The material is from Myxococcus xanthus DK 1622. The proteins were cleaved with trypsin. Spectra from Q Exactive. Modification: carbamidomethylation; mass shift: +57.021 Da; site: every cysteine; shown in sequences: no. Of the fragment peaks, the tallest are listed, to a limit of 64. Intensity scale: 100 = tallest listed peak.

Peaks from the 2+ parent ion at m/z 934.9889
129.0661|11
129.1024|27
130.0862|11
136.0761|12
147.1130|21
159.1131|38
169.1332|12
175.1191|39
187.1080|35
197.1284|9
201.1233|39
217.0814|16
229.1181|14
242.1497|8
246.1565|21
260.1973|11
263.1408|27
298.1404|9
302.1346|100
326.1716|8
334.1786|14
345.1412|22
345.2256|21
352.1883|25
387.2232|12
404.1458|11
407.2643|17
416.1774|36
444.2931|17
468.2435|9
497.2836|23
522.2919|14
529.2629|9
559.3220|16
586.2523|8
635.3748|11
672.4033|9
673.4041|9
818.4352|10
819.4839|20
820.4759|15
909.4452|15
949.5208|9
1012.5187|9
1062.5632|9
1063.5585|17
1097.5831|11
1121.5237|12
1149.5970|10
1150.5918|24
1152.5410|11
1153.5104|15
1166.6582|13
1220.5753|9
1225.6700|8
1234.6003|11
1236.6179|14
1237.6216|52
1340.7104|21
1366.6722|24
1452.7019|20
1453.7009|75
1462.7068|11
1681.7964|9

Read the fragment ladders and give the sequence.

Precursor neutral mass is 1867.963 Da (m/z 934.9889, charge state 2+).

y series, C-terminal end first, starting from the mass of water plus a proton (19.018):
y1 147.1130: +128.0952 = K
y2 260.1973: +113.0843 = L/I
y3 407.2643: +147.0670 = F
y4 522.2919: +115.0276 = D
y5 635.3748: +113.0829 = L/I
y ion 1097.5831: +462.2083 = an unread stretch
y ion 1225.6700: +128.0869 = K
y ion 1340.7104: +115.0404 = D
Step from the final y ion to the whole peptide (MH+): 528.26 = an unread stretch

For the b series, read from the N-terminus and start from a proton (1.007):
b2 217.0814: +216.0741 = a mass that would fit D + T, or E + S
b3 345.1412: +128.0598 = Q
b4 416.1774: +71.0362 = A
b5 529.2629: +113.0855 = L/I
b ion 1121.5237: +592.2608 = an unread stretch
b ion 1234.6003: +113.0766 = L/I
b ion 1462.7068: +228.1065 = a mass that would fit D + L/I, or E + V, or M + P
Interval from the last b ion to the full peptide (MH+ less H2O): 388.25 = an unread stretch

Between the cleavages of b 1121.5237 and y 1097.5831, by the precursor mass: 349.13 = a mass that would fit W + Y

So far the sequence reads [216.0741]QALDK[349.13]LLDFLK, with masses in place of the unread parts. L stands for leucine or isoleucine, which have the same mass.

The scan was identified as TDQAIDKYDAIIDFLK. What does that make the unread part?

- TD: calculated 216.075, observed 216.0741
- YDA: calculated 349.127, observed 349.13
Peptide mass: 1867.957 Da (calculated).

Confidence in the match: very high, 99%
Annotated peaks: {"147.1130": "y1 +K", "260.1973": "y2 +L", "407.2643": "y3 +F", "522.2919": "y4 +D", "635.3748": "y5 +I", "1097.5831": "y9", "1225.6700": "y10 +K", "1340.7104": "y11 +D", "217.0814": "b2 +TD", "345.1412": "b3 +Q", "416.1774": "b4 +A", "529.2629": "b5 +I", "1121.5237": "b10", "1234.6003": "b11 +I", "1462.7068": "b13 +ID", "129.1024": "y1-H2O", "130.0862": "y1-NH3", "818.4352": "y14-NH3++", "136.0761": "imm(Y)"}
Apparently also in the isolation window: SVDISESSNEFLDVVAR, 2+, precursor 933.96. Ions: y1 175.1191, b2 187.1080, y2 246.1565, b3 302.1346, y3 345.2256, y4 444.2931, y5 559.3220, y6 672.4033, y9 1062.5632, y10 1149.5970, y11 1236.6179, y13 1452.7019